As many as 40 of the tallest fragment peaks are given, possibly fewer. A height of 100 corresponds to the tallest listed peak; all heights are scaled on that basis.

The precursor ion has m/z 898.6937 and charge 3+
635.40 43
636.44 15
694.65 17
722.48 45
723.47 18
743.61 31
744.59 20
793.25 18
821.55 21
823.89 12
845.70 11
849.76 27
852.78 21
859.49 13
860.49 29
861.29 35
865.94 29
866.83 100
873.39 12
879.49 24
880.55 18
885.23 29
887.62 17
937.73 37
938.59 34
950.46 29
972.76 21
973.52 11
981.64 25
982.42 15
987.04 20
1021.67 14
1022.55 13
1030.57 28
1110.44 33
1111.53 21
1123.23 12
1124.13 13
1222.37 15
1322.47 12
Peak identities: y7 635.40, y7+i 636.44, b12-98^2 694.65, y8 722.48, y8+i 723.47, b12^2 743.61, b13^2 793.25, y9 821.55, b14-98^2 823.89, b7 or y23^3 861.29, b15^2 937.73, y10 950.46, b17-98^2 981.64, b16^2 987.04, b17-18^2 1021.67, b17^2 1030.57, y11 1110.44, y11+i 1111.53, b11 1322.47
Best match: IHNLS[+79.9663]ESDC[+57.0215]GEYVC[+57.0215]EVSGEGGTSK 0.55; IHNLSES[+79.9663]DC[+57.0215]GEYVC[+57.0215]EVSGEGGTSK 0.35
Source protein: Titin (Ttn, A2ASS6); Taxon: Mus musculus; Measured neutral mass: 2693.059 Da

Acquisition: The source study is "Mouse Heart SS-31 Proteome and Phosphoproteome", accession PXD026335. The sample analysed here came from Mus musculus. Conditions of this sample: material: heart; extract: phosphopeptide enrichment (Fe-IMAC); method: LTQ Orbitrap Velos, CID ion trap MS/MS. The proteins had been digested by trypsin. Fragmentation type: CID. Low-resolution MS/MS; allow 0.5 m/z on fragment masses.